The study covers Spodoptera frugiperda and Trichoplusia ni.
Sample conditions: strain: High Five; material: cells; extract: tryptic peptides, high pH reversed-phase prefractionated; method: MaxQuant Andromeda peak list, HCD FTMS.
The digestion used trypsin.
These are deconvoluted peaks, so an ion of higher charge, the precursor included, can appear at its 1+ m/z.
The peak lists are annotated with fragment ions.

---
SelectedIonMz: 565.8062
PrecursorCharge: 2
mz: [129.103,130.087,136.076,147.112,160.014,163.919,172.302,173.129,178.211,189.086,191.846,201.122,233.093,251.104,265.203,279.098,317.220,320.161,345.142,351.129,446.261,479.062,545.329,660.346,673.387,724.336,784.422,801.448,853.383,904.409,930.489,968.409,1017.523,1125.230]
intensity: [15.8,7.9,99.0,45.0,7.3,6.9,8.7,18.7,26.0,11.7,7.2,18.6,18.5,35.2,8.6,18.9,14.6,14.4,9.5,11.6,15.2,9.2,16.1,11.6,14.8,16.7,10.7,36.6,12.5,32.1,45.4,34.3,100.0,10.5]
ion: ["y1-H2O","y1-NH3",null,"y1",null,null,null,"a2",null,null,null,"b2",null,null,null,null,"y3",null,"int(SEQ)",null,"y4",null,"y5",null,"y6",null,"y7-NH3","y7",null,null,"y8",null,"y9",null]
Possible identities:
1) LSEQQVEGLK - very high, 99%
Mods: none | Molecular formula: C48H83N13O18 | Theoretical neutral mass: 1129.5979 Da | Precursor mass error: -0.0 ppm | Backbone bonds with an ion: 8 of 9 | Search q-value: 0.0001 | Stretches of unproven order: G8-L9